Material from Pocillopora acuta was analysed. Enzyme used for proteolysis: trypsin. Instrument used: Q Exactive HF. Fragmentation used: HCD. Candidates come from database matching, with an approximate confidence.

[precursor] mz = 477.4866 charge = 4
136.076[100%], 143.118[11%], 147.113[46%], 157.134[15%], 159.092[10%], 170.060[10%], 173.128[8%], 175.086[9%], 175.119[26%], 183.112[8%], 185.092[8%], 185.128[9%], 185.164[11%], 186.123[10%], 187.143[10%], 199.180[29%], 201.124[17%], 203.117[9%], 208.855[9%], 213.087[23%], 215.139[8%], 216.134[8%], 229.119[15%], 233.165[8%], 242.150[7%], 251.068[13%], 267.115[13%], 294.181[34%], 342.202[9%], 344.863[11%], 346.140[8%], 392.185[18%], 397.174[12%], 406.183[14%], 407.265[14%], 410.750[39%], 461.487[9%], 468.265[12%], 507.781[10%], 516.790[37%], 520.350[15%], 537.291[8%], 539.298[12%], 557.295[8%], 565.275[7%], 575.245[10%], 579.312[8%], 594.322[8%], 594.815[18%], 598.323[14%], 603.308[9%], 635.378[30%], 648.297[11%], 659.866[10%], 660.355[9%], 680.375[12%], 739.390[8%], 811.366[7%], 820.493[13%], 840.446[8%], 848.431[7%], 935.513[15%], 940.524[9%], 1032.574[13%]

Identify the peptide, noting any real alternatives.
M[+15.9949]FDSSKYPDGKDLLFK (high, 99%)

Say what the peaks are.
147.113 = y1+, 294.181 = y2+, 407.265 = y3+, 520.350 = y4+, 635.378 = y5+, 820.493 = y7+, 410.750 = y7++, 935.513 = y8+, 468.265 = y8++, 1032.574 = y9+, 516.790 = y9++, 344.863 = y9+++, 598.323 = y10++, 507.781 = y9-H2O++, 346.140 = b3-CH4SO+, 648.297 = b6-CH4SO+, 811.366 = b7-CH4SO+, 267.115 = a2+, 461.487 = prec-CH4SO++++, 185.092 = int PD-CO, 186.123 = int GK, 201.124 = int DL-CO, 213.087 = int PD, 216.134 = int SK, 229.119 = int DL, 342.202 = int DLL, 136.076 = immonium Y

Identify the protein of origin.
Transferrin-like domain-containing protein (pdam_00014718, A0A3M6U3T8, Pocillopora damicornis), residues 285 to 300.